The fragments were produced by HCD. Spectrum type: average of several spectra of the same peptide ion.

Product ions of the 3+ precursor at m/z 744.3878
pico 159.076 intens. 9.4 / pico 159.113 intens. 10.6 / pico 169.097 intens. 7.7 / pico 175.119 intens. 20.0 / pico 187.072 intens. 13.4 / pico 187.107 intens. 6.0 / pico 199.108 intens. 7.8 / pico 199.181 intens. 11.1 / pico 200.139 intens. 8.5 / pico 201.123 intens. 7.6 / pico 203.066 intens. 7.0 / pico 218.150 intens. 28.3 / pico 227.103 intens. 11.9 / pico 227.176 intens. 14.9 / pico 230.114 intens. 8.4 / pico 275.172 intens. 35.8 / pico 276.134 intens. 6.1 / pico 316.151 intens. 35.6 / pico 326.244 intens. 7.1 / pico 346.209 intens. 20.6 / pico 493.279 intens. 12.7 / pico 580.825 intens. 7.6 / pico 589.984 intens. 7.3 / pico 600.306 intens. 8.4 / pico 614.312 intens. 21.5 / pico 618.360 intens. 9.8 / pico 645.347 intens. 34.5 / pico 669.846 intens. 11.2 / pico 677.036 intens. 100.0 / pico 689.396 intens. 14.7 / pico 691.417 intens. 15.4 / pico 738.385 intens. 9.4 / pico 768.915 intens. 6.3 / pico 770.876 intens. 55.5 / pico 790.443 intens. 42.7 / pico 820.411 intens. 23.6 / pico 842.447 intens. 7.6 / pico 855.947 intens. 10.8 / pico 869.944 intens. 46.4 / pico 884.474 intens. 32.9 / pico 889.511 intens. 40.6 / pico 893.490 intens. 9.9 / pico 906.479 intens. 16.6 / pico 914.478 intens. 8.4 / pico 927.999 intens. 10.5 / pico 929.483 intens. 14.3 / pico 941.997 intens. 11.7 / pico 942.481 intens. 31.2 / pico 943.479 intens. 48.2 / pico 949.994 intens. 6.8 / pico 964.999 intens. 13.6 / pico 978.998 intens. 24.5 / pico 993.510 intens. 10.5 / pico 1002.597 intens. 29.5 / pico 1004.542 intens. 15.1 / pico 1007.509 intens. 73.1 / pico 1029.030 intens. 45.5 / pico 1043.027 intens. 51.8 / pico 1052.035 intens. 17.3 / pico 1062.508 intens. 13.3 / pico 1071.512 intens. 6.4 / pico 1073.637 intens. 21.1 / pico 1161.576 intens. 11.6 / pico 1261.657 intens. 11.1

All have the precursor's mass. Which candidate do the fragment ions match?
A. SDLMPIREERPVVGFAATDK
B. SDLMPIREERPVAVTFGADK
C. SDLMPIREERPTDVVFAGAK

Option C. Count of matched b and y ions: 10 for A, 10 for B and 20 for C.

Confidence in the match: 98%
Explained peaks: 218.150 y2, 275.172 y3, 346.209 y4, 493.279 y5, 691.417 y7, 1004.542 y10, 580.825 y11++, 645.347 y12++, 677.036 y18+++, 203.066 b2, 316.151 b3, 942.481 b8, 1071.512 b9, 614.312 b10++, 770.876 b13++, 820.411 b14++, 869.944 b15++, 943.479 b16++, 978.998 b17++, 1007.509 b18++, 1043.027 b19++, 200.139 y2-H2O, 201.123 y2-NH3, 884.474 y16-NH3++, 949.994 y17-NH3++, 914.478 a8, 738.385 precursor-H2O+++, 199.108 internal PT, 276.134 internal FAG